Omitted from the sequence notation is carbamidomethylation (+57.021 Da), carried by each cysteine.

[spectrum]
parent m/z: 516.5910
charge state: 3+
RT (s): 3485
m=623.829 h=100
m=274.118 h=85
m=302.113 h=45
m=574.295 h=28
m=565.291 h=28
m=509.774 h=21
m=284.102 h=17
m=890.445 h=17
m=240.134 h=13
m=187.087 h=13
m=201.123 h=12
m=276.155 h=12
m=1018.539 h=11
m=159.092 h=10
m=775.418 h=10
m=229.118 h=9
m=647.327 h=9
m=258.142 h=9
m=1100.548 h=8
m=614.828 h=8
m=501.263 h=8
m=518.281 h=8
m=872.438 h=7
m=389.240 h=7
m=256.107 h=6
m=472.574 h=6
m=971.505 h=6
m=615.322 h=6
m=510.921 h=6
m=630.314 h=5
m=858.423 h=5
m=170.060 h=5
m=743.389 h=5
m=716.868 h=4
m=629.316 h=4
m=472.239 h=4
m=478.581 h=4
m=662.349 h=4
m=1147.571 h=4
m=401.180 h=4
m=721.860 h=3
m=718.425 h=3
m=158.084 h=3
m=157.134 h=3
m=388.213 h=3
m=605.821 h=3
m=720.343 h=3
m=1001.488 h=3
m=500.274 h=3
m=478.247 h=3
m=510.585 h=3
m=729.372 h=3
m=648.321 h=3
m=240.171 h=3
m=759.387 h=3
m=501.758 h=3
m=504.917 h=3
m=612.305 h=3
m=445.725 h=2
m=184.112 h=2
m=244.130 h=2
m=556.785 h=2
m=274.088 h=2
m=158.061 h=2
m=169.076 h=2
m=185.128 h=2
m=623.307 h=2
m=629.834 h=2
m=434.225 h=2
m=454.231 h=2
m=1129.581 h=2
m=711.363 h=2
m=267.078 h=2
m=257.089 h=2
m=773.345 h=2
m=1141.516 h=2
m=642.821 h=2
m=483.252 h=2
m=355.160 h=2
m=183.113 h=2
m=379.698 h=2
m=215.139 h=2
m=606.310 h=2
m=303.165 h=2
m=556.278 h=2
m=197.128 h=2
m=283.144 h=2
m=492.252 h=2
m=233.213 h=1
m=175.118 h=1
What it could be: {"DWVEKDKEEIEK": "99%"}
Modifications: none | Elemental formula: C68H106N16O25 | Error: -0.2 ppm | Explained intensity: 74% | Backbone bonds with an ion: 10 of 11 | Species: Aquifex aeolicus | Order not shown by the fragments: E11-K12
Peak assignments: 159.09 (Imm-W), 201.12 (internal-VE-CO), 229.12 (internal-VE), 244.13 (internal-KD), 258.14 (y2-H2O), 274.12 (a2), 276.16 (y2), 284.10 (b2-H2O), 302.11 (b2), 379.70 (y6-NH3 2+), 388.21 (y6 2+), 389.24 (y3), 401.18 (b3), 445.73 (y7 2+), 472.24 (internal-VEKD), 478.25 (y11 3+), 478.58 (y11 3+ isotope), 500.27 (y4-H2O), 501.26 (internal-EKDK), 509.77 (y8 2+), 510.59 (precursor-H2O 3+), 518.28 (y4), 565.29 (y9-H2O 2+), 574.30 (y9 2+), 614.83 (y10-H2O 2+), 615.32 (y10-NH3 2+), 623.83 (y10 2+), 629.32 (y5-H2O), 647.33 (y5), 716.87 (y11 2+), 773.35 (b6), 775.42 (y6), 872.44 (y7-H2O), 890.45 (y7), 1018.54 (y8), 1129.58 (y9-H2O), 1141.52 (b9-H2O)

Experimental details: The biological material was derived from Aquifex aeolicus. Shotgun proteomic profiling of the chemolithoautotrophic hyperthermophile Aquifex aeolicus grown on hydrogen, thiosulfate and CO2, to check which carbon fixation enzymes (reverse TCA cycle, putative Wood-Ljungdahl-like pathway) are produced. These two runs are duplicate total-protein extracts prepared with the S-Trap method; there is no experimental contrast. Recorded for this sample: strain: VF5; material: cells; medium: SME mineral medium with H2/CO2 and thiosulfate; time: late exponential phase; extract: soluble fraction. The proteins underwent trypsin digestion. Peptides were fragmented with HCD and the spectra were recorded on Q Exactive.